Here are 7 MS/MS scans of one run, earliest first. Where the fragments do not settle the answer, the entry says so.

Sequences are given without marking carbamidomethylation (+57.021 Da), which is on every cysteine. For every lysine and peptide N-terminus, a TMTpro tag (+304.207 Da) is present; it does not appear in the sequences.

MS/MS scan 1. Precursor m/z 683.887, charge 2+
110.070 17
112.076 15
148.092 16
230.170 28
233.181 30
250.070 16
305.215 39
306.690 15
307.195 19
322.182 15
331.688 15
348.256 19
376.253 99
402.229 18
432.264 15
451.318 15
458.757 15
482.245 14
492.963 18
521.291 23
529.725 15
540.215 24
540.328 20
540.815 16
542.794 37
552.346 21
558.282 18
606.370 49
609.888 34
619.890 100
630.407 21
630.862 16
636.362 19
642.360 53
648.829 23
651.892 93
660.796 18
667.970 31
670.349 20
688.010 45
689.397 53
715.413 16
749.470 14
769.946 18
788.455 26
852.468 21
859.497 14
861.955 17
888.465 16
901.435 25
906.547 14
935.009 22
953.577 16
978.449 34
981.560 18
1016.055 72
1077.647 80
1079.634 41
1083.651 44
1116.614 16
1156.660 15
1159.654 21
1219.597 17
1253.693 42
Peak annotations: none
Putative peptide: not identified

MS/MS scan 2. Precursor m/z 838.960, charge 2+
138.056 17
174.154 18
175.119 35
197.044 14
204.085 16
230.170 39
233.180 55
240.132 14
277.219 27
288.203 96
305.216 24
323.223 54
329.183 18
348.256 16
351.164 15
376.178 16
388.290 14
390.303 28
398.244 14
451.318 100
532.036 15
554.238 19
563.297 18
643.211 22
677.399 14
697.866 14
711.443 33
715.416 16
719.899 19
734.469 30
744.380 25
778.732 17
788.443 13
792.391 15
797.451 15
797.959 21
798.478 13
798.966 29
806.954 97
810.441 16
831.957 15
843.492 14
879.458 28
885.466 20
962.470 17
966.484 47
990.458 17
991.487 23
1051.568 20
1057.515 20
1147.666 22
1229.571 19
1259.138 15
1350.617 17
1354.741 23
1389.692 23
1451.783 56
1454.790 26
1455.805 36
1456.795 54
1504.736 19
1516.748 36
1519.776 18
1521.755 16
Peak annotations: none
Putative peptide: no peptide assigned

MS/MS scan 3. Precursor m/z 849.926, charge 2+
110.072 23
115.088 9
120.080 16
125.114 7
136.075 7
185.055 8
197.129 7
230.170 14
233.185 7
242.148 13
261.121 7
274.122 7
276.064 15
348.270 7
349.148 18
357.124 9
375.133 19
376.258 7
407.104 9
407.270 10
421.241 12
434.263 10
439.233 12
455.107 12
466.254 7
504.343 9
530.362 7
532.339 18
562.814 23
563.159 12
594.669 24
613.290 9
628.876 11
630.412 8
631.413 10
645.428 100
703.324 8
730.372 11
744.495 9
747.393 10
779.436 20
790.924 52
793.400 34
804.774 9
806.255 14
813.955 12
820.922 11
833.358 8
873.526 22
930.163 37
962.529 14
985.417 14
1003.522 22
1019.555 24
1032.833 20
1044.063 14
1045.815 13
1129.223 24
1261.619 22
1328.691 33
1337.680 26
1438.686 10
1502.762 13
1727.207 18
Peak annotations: none
Putative peptide: no confident match

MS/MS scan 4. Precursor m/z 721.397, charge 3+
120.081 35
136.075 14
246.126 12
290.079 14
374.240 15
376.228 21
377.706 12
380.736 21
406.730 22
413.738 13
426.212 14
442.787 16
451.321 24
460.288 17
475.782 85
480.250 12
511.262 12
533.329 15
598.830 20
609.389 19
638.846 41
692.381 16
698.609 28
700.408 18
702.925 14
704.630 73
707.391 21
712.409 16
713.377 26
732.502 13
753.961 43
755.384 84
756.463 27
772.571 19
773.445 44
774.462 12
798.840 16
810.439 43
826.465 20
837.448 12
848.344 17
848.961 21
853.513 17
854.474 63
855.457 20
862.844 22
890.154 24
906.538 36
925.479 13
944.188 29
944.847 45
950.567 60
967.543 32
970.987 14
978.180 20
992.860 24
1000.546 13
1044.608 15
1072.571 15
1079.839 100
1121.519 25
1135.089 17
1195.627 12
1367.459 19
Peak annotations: y1 +K = 451.321; y3 +GT = 609.389; y4 +F = 756.463; y5 +P = 853.513; y6 +P = 950.567; y6^2 = 475.782; y8 +MN = 1195.627; b4 = 755.384; b5 +V = 854.474; b6 +I = 967.543; a5 = 826.465; imm(F) = 120.081
Putative peptide: SFDTVIMNPPFGTK (confidence 99%)
PTMs: only the fixed ones
Elemental formula: C87[13C]14H158N18[15N]4O27S
Cleavages seen: 8 of 13
Protein: rRNA N(6)-adenosine-methyltransferase METTL5 (METTL5, Q9NRN9)
Organism: Homo sapiens

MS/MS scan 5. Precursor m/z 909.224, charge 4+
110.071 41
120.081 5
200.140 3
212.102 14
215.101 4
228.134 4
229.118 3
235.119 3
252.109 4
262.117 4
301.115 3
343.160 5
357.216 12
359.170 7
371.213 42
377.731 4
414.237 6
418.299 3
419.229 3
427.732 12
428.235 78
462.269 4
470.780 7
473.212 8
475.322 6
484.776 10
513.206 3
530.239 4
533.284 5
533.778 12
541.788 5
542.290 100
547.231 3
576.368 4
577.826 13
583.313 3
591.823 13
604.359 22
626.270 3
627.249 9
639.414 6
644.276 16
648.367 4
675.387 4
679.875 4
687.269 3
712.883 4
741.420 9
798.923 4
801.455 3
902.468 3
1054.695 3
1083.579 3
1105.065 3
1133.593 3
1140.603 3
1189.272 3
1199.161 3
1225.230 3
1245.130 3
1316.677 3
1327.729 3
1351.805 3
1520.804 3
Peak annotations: none
Putative peptide: no reliable match

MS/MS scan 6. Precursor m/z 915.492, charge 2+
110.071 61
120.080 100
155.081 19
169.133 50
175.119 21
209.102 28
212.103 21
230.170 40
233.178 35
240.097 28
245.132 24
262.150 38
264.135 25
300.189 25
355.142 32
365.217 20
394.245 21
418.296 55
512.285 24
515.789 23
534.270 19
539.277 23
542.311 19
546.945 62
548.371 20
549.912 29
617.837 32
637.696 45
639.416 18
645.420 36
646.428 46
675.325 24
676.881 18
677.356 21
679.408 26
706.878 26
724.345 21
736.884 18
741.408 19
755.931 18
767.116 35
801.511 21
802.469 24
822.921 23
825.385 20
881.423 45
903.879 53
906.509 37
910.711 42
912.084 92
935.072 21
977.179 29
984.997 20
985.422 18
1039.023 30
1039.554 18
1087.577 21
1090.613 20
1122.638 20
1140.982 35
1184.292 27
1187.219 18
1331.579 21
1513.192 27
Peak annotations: none
Putative peptide: no reliable match

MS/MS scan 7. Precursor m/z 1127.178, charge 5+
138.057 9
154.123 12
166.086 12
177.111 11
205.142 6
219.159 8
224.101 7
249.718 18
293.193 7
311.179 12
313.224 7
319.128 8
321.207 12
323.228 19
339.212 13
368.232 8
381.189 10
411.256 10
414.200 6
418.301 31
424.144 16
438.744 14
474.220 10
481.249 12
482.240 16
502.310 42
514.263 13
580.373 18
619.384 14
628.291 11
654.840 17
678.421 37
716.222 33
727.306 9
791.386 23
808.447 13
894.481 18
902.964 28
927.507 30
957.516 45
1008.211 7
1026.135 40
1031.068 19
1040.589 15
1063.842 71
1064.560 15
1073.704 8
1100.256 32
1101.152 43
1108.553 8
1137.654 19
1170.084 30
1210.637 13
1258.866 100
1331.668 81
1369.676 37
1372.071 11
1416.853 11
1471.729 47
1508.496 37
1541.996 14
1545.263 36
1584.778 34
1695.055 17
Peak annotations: none
Putative peptide: unidentified

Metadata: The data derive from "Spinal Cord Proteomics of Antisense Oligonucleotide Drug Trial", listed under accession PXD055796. Taxon: Homo sapiens. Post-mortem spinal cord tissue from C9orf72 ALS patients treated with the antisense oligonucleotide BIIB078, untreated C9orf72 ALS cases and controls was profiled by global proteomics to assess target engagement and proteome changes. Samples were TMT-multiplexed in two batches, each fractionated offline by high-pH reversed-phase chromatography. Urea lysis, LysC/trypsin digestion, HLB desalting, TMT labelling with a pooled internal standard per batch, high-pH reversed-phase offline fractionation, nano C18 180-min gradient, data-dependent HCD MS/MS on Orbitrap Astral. The sample: run type: fraction series; material: spinal cord tissue; extract: high-pH reversed-phase peptide fraction; fraction: 24. Digestion enzyme: trypsin. Data were collected with HCD fragmentation on Orbitrap Astral.